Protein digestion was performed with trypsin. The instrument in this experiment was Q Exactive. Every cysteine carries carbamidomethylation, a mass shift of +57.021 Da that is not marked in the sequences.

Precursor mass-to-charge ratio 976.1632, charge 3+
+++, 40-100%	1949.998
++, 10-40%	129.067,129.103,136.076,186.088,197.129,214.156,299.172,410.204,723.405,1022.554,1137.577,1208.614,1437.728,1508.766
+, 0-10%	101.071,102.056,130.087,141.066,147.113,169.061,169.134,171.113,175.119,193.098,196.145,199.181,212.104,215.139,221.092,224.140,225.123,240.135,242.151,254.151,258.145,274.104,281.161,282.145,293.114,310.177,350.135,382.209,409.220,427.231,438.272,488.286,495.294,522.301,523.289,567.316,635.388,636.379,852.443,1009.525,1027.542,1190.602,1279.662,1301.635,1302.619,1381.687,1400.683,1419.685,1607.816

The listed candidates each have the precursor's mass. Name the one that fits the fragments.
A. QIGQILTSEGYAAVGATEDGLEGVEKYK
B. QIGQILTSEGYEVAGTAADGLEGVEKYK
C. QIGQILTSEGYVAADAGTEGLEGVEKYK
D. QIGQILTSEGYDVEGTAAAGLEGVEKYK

B = QIGQILTSEGYEVAGTAADGLEGVEKYK. b and y ion matches: 13 for A, 18 for B, 12 for C and 12 for D.

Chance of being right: 99%
Assignments: 101.071 a1 | 102.056 E immonium | 129.067 AG internal | 129.103 y1-H2O | 130.087 y1-NH3 | 136.076 Y immonium | 147.113 y1 | 171.113 IG internal | 186.088 GQ internal | 193.098 GY-CO internal | 197.129 LT-H2O internal | 214.156 a2 | 215.139 LT internal | 221.092 GY internal | 224.140 b2-H2O | 225.123 b2-NH3 | 240.135 EK-H2O internal | 242.151 b2 | 258.145 EK internal | 274.104 SEG internal | 281.161 b3-H2O | 282.145 b3-NH3 | 293.114 YE internal | 299.172 b3 | 310.177 y2 | 350.135 EGY internal | 409.220 b4-H2O | 410.204 b4-NH3 | 427.231 b4 | 438.272 y3 | 522.301 b5-H2O | 523.289 b5-NH3 | 567.316 y4 | 635.388 b6-H2O | 636.379 b6-NH3 | 723.405 y6 | 852.443 y7 | 1009.525 b10-H2O | 1022.554 y9 | 1027.542 b10 | 1137.577 y10 | 1190.602 b11 | 1208.614 y11 | 1279.662 y12 | 1301.635 b12-H2O | 1302.619 b12-NH3 | 1381.687 b27-H2O²⁺ | 1437.728 y14 | 1508.766 y15 | 1607.816 y16